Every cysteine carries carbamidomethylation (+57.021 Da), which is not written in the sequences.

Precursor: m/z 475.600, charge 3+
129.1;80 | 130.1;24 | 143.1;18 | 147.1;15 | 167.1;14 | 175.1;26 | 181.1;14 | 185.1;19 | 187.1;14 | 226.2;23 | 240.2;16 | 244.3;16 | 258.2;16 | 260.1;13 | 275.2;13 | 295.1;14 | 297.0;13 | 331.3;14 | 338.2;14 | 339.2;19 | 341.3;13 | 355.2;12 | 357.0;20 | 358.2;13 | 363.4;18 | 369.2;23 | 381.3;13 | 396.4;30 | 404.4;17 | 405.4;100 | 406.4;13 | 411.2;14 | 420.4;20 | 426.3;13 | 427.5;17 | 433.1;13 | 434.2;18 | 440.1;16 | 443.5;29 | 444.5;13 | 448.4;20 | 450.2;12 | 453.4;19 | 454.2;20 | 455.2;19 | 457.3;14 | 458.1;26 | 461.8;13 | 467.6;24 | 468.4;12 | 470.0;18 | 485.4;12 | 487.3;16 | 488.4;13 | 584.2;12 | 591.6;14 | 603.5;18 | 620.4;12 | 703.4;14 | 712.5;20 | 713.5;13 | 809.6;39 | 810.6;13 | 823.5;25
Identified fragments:
129.1	y1-H2O
147.1	y1
226.2	y2-H2O or b2-H2O
331.3	y3 or b3
357.0	y6^2
396.4	y7-H2O^2 or b8-H2O^2
405.4	y7^2
461.8	y8^2
487.3	y4
591.6	y11^2 or b11^2
712.5	y6
809.6	y7
810.6	y7 iso1
Ranked matches:
- ENSATLPPKRSPK - 0.99
Calculated mass: 1423.7783 Da
Share of listed intensity explained: 32%
Bond coverage: 5 of 12
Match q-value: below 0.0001
Protein match: Nascent polypeptide-associated complex subunit alpha, muscle-specific form (Naca, P70670)
Residues: 1220-1232
Precursor neutral mass: 1423.778 Da

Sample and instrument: organism=Mus musculus. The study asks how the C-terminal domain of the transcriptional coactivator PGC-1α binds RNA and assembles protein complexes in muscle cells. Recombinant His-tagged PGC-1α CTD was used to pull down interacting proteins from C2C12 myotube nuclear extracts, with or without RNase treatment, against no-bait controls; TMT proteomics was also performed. Protein digestion was performed with trypsin. Low-resolution MS/MS; allow 0.5 m/z on fragment masses.